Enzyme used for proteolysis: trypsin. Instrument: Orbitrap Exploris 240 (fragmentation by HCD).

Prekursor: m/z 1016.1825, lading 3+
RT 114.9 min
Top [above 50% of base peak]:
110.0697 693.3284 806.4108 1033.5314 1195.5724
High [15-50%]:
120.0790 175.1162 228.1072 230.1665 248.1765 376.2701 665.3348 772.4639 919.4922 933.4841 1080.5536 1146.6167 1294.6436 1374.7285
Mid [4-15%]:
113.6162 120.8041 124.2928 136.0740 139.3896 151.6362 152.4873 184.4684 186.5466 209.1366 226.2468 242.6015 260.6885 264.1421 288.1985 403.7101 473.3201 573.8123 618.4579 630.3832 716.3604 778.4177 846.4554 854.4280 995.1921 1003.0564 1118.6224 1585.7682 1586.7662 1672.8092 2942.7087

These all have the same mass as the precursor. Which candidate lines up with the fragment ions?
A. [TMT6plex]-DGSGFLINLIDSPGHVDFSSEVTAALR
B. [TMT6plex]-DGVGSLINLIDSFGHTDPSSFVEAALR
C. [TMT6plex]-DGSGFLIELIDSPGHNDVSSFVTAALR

Answer: A
Matched b and y ions by option: 17 for A, 2 for B and 6 for C.

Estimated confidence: very strong, 99%
Peak identities:
b6+	806.4108
b5+	693.3284
y11+	1195.5724
imm. H	110.0697
b8+	1033.5314
y10+	1080.5536
whole tag	230.1665
y12+	1294.6436
imm. F	120.0790
b9+	1146.6167
y9+	933.4841
b11+	1374.7285
a5+	665.3348
b7+	919.4922
y1+	175.1162
a6+	778.4177
y15+ 13C	1586.7662
a9+	1118.6224
y15+	1585.7682
y2+	288.1985
y8+	846.4554
y16+	1672.8092
y6+	630.3832
y13++	716.3604